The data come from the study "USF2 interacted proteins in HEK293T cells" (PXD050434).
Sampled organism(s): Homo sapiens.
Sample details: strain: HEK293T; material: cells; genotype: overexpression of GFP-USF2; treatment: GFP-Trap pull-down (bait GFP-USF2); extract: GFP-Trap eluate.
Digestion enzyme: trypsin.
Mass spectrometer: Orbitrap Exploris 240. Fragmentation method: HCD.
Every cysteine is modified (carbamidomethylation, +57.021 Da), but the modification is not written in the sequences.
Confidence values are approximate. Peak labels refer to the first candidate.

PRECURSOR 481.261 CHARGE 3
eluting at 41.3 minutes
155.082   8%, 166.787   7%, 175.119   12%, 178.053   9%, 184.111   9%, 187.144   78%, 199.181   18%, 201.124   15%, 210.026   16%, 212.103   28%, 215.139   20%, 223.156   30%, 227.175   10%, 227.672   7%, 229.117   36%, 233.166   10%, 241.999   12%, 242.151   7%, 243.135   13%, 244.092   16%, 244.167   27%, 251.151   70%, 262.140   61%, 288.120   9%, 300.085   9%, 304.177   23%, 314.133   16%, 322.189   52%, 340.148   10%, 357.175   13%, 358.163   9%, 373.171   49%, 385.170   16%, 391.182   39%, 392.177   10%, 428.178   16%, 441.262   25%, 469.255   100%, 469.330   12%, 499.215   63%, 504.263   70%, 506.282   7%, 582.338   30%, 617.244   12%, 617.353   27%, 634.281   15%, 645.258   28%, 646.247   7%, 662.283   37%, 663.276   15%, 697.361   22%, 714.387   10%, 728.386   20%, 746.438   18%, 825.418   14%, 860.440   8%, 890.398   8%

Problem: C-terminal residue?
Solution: K, that is, lysine.

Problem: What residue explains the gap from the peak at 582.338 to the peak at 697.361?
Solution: The gap comes to 115.023. The residue that fits is aspartate (D), residue mass 115.027.

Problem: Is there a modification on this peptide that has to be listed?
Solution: None.

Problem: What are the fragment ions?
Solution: 262.140 y2 +DK | 391.182 y3 +E | 504.263 y4 +I | 617.353 y5 +L | 860.440 y7 +DQ | 251.151 b2 +HL | 322.189 b3 +A | 469.255 b4 +F | 582.338 b5 +I | 697.361 b6 +D | 825.418 b7 +Q | 373.171 y3-H2O | 728.386 y6-NH3 | 304.177 b3-H2O | 223.156 a2 | 441.262 a4 | 199.181 int(LI-CO) | 201.124 int(ID-CO) | 215.139 int(IE-CO) | 227.175 int(LI) | 229.117 int(ID) | 242.151 int(QL) | 243.135 int(IE) | 244.092 int(DQ) | 340.148 int(IED-H2O) | 357.175 int(IDQ) | 358.163 int(IED)

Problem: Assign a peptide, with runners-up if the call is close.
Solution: HLAFIDQLIEDK
Certainty: secure